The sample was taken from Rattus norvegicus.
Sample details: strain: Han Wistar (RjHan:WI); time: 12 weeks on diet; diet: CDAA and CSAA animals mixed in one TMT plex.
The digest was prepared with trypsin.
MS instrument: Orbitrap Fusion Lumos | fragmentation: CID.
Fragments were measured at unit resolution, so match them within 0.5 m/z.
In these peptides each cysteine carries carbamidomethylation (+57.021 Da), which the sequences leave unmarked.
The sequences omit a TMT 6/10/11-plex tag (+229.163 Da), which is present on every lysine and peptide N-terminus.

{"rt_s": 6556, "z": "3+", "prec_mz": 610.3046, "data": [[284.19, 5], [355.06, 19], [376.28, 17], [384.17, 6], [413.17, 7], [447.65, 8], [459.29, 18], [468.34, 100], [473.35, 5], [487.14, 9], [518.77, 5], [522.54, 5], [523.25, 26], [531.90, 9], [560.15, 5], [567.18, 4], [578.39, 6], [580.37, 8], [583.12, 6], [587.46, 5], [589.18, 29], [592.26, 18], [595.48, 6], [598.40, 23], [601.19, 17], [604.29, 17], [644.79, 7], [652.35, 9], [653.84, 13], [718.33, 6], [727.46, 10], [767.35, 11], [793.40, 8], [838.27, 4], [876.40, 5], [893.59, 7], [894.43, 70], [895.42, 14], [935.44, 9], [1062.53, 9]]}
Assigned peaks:
376.28: y1
523.25: y2
652.35: y3
767.35: y4
384.17: y4(2+)
838.27: y5
935.44: y6
468.34: y6(2+)
518.77: y7(2+)
793.40: b5
894.43: b6
447.65: b6(2+)
1062.53: b8
531.90: b8(2+)
589.18: b9(2+)
653.84: b10(2+)
727.46: b11(2+)
459.29: y6-H2O(2+)
876.40: b6-H2O
487.14: b7-H2O(2+)
580.37: b9-H2O(2+)
644.79: b10-H2O(2+)
718.33: b11-H2O(2+)
604.29: precursor-H2O(3+)
895.42: b6 13C
Possible identities:
- AYVDDTPADEM[Oxidation]K 99%
Calculated monoisotopic mass: 1827.8966 Da
Error: -2.5 ppm
Share of listed intensity explained: 76%
Cleavages seen: 7 of 11
Observed mass: 1827.892 Da
Order not fixed by the main ion series: A1-D5